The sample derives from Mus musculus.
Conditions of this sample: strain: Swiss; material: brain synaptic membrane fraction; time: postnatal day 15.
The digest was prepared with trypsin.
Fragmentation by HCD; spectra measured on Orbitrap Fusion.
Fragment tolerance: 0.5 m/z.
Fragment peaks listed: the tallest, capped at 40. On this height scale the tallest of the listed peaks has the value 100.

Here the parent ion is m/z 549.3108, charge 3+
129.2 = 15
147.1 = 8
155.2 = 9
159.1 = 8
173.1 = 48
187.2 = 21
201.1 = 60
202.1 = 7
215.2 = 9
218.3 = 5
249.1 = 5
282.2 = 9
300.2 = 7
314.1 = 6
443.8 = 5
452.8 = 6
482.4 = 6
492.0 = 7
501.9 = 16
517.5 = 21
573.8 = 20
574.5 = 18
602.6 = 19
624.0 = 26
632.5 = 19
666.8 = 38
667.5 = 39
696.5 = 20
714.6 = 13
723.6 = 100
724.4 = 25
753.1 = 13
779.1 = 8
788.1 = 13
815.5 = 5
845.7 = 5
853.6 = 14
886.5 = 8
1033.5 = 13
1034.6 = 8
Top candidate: AELSVIFADKPEKAK (high)
Modified residues: none; Formula: C75H124N18O23; Calculated monoisotopic mass: 1644.9087 Da; Precursor mass error: +1.2 ppm; Matched intensity: 56%; Bond coverage: 9 of 14; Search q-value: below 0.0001; Measured neutral mass: 1644.911 Da; Order taken from the database: S4-V5, D9-K13
Marked peaks:
ion	m/z
y1-H2O	129.2
y1	147.1
a2	173.1
b2	201.1
y2	218.3
b3	314.1
y8^2+	443.8
y9^2+	517.5
y10^2+	573.8
y12^2+	666.8
y13-H2O^2+ or b13^2+	714.6
y13^2+	723.6
y14-H2O^2+	779.1
y14^2+	788.1
y7	815.5
y8	886.5
y9	1033.5
y9 isotope	1034.6